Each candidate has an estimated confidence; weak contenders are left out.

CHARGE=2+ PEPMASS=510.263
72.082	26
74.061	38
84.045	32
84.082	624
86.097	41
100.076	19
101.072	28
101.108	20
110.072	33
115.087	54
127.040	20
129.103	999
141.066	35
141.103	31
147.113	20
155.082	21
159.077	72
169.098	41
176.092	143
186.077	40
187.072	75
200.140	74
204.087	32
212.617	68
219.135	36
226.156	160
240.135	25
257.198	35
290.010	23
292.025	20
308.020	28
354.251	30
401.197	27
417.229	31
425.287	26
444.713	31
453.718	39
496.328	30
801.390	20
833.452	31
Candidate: GEAGRSKDSL
Certainty: 90%
Other contenders: none close
Elemental formula: C40H70N14O17
Monoisotopic mass: 1018.5043 Da
Share of listed intensity explained: 33%
Cleavages seen: 3 of 9
From protein: Phosphatidylinositol-3,5-bisphosphate 3-phosphatase MTMR3 (MTMR3, Q13615)
Observed mass: 1018.511 Da
Order not shown by the fragments: G1-E2, A3-D8
Ion assignments: E-H2O immonium at 84.045; K-NH3 immonium at 84.082; L/I immonium at 86.097; K immonium at 101.108; a2 at 159.077; b2 at 187.072; y2 at 219.135; b8++ at 401.197; y8++ at 417.229; b9++ at 444.713; b8 at 801.390; y8 at 833.452

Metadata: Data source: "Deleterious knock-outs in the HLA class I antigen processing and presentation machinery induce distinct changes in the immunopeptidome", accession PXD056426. The analysed material came from Homo sapiens. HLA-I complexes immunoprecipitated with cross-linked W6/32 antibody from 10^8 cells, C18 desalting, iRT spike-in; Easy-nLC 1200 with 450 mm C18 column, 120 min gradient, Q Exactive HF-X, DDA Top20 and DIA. Recorded for this sample: strain: HAP1; material: cultured cells; extract: HLA class I immunopeptides (W6/32 immunoprecipitation). Digestion: none; peptides measured without protease treatment. The technique used to fragment the peptides was HCD.